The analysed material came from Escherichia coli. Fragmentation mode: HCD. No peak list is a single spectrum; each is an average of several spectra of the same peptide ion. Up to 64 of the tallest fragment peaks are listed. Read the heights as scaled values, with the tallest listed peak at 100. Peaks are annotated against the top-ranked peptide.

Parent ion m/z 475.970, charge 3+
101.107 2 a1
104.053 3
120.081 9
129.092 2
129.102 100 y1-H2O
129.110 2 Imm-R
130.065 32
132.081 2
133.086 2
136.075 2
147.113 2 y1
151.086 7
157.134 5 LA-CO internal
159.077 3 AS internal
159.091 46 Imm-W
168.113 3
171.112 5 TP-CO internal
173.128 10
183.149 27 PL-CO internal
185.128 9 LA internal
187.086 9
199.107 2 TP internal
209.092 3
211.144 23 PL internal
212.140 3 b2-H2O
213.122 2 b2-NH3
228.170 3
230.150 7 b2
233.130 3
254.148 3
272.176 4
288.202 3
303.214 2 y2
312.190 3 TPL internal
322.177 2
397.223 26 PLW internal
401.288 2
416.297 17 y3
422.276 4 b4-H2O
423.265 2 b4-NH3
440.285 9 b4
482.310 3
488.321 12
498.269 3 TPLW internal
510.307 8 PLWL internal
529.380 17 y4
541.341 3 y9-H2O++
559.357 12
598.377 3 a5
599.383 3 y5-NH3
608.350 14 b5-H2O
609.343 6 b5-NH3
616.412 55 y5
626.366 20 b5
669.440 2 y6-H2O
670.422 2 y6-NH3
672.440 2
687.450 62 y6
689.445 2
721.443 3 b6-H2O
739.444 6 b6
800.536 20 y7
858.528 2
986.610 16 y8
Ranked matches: {"KTPLWLASLIRK": "99%"}
Modifications: none
Formula: C68H116N18O15
Monoisotopic mass: 1424.8868 Da
Protein: 2,7-anhydro-N-acetylneuraminate hydratase (nanY, P39353)
Residues whose order the peaks leave open: K1-T2, P3-L4